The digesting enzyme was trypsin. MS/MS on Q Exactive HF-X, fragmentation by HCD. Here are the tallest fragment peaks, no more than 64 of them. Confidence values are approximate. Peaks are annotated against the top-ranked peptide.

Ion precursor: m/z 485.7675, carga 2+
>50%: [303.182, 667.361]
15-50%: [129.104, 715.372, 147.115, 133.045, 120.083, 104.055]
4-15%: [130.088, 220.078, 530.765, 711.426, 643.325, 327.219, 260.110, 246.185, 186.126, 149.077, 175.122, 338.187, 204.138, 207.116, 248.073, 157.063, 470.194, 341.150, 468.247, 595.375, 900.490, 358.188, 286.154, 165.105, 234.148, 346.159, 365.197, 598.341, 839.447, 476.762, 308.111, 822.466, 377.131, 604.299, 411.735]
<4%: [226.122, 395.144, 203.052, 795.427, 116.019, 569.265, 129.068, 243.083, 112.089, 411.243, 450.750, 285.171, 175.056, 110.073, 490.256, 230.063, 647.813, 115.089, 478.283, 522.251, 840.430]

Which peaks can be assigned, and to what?
y1: 147.12
y2: 234.15
y5: 598.34
y6: 711.43
b2: 260.11
y1-H2O: 129.10
y1-NH3: 130.09
y7-NH3: 822.47
y7-H2O²⁺: 411.24
y7-NH3²⁺: 411.74
b2-NH3: 243.08
precursor-H2O²⁺: 476.76
M immonium: 104.06
H immonium: 110.07

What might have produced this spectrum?
MQINHLSK (strong)
Another precursor seems to contribute: C[Carbamidomethyl]SFC[Carbamidomethyl]GKPQDEVK/3 at m/z 485.56, with y2 246.19, b2 248.07, b3 395.14, y4 490.26, y6 715.37, y8 900.49